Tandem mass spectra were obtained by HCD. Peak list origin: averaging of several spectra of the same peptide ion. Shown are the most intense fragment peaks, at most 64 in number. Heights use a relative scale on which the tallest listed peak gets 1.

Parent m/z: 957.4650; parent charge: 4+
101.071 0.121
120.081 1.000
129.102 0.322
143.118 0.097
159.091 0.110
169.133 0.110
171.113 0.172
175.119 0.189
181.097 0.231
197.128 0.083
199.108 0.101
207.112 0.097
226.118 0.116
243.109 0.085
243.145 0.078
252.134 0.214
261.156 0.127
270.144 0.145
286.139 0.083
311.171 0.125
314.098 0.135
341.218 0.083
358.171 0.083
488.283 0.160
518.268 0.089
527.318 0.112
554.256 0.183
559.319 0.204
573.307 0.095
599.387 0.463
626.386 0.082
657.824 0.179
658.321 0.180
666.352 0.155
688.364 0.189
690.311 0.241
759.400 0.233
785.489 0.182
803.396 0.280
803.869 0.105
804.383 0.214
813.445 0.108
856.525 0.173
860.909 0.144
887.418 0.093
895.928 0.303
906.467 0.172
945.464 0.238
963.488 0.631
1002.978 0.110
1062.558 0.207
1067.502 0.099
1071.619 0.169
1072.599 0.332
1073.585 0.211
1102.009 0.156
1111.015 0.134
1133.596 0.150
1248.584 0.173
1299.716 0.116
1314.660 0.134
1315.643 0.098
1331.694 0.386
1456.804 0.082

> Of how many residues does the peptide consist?
It has 34 residues.

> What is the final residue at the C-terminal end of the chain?
K (lysine).

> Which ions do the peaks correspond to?
mz,ion
261.156,y2
488.283,y4
559.319,y5
688.364,y6
759.400,y7
906.467,y8
963.488,y9
1062.558,y10
1133.596,y11
1331.694,y13
666.352,y13 2+
243.145,b2
803.869,b13 2+
895.928,b15 2+
945.464,b16 2+
1002.978,b17 2+
1067.502,b18 2+
1111.015,b19 2+
1248.584,b21 2+
129.102,y1-H2O
358.171,y3-NH3
1314.660,y13-NH3
226.118,b2-NH3
887.418,b15-NH3 2+
1102.009,b19-H2O 2+
143.118,AV-CO internal
169.133,PV-CO internal
171.113,AV internal
181.097,PT-H2O internal
197.128,PV internal
199.108,PT internal
252.134,PTA-H2O internal
270.144,PTA internal
286.139,AVD internal
311.171,PVN internal
573.307,PTAVGF internal
101.071,Imm-Q
120.081,Imm-F
159.091,Imm-W
1315.643,y13-NH3 isotope

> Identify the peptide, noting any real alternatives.
NKKPVNSWTC[Carbamidomethyl]EDFLAVDESFQPTAVGFAEALNNK (99%)

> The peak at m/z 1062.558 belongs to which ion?
That's y10 at m/z 1062.558, in other words the last 10 residues (VGFAEALNNK), charge 1+.

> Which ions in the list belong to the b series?
b2, b13, b15, b16, b17, b18, b19 and b21.

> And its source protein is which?
Acid stress chaperone HdeA (hdeA, P0AES9), residues 30 to 63.

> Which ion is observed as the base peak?
The ion observed at m/z 120.081 is Imm-F. It represents the immonium ion of phenylalanine.